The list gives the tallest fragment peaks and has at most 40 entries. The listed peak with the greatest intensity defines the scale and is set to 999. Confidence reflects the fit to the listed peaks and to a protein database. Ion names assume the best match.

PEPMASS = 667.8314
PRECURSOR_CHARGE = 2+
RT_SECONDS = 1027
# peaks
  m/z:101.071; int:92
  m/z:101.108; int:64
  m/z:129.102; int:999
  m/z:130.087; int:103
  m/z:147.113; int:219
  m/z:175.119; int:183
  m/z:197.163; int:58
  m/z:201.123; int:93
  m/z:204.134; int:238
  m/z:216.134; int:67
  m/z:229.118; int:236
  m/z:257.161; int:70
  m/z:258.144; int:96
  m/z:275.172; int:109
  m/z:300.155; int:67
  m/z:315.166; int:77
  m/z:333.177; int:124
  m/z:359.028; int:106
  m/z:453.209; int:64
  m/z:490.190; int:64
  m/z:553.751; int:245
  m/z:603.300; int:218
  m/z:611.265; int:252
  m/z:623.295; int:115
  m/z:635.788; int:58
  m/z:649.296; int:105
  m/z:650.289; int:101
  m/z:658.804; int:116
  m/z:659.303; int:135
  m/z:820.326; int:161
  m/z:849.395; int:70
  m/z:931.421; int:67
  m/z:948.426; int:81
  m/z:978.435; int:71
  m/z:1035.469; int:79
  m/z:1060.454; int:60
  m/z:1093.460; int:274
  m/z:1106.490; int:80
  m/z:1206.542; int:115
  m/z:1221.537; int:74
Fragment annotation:
- imm(Q), 101.071
- a1, 101.108
- y1-H2O, 129.102
- y1-NH3, 130.087
- y1, 147.113
- y2-H2O, 257.161
- y2-NH3, 258.144
- y2, 275.172
- prec-NH3++, 659.303
- y7, 849.395
- b8, 931.421
- y8, 978.435
- y9, 1093.460
- y10, 1206.542
First choice: KIDETSEQEQK
Estimated probability: 0.99
Other candidates: -
PTMs: none | Calculated monoisotopic mass: 1333.6361 Da | Mass error: +9.1 ppm | Organism: Homo sapiens | Precursor neutral mass: 1333.648 Da | Order taken from the database: T5-Q8
Another precursor seems to contribute: IDASKNEEDEGK, 2+, precursor 667.81. Ions: y2 204.134, b2 229.118, b3 300.155, y3 333.177, y7 820.326, y8 948.426, y10 1106.490

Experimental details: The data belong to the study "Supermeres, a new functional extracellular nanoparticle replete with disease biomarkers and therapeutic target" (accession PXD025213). The biological source of the sample is Homo sapiens. Protease used: trypsin. Recorded with HCD fragmentation (instrument: Q Exactive Plus).